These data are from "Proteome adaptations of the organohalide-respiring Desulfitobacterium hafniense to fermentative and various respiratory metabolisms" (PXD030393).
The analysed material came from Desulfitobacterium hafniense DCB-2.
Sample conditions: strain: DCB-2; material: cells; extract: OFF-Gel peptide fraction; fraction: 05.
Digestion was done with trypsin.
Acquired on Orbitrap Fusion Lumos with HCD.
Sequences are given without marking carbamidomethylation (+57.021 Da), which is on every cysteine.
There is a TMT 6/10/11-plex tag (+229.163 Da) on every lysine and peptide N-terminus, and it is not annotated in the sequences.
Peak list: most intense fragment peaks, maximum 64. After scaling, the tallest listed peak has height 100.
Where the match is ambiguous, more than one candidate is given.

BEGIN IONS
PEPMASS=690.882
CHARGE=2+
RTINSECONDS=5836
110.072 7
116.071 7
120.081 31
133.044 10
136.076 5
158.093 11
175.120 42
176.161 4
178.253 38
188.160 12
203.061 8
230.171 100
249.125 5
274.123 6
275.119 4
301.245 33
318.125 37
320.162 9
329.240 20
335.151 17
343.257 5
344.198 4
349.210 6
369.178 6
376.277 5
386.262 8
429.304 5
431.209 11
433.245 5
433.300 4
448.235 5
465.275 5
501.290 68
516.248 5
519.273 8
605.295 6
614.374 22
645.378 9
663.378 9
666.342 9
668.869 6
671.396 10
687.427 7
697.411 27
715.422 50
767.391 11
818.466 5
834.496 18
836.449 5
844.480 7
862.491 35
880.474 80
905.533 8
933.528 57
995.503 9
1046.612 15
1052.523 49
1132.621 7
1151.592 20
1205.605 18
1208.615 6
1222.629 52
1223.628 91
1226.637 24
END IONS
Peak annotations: 175.120 y1 | 335.151 y2 | 448.235 y3 | 519.273 y4 | 666.342 y5 | 767.391 y6 | 880.474 y7 | 995.503 y8 | 1052.523 y9 | 329.240 b1 | 386.262 b2 | 501.290 b3 | 614.374 b4 | 715.422 b5 | 862.491 b6 | 933.528 b7 | 1046.612 b8 | 158.093 y1-NH3 | 318.125 y2-NH3 | 431.209 y3-NH3 | 697.411 b5-H2O | 844.480 b6-H2O | 301.245 a1 | 687.427 a5 | 834.496 a6 | 905.533 a7 | 249.125 internal TF | 274.123 internal IC | 320.162 internal TFA | 433.245 internal LTFA | 120.081 imm. F | 133.044 imm. C(cam) | 230.171 intact tag
Plausible peptides:
- VGDLTFAICR	0.99
Mods: only the fixed ones
Matched intensity: 68%
Backbone bonds with an ion: 9 of 9
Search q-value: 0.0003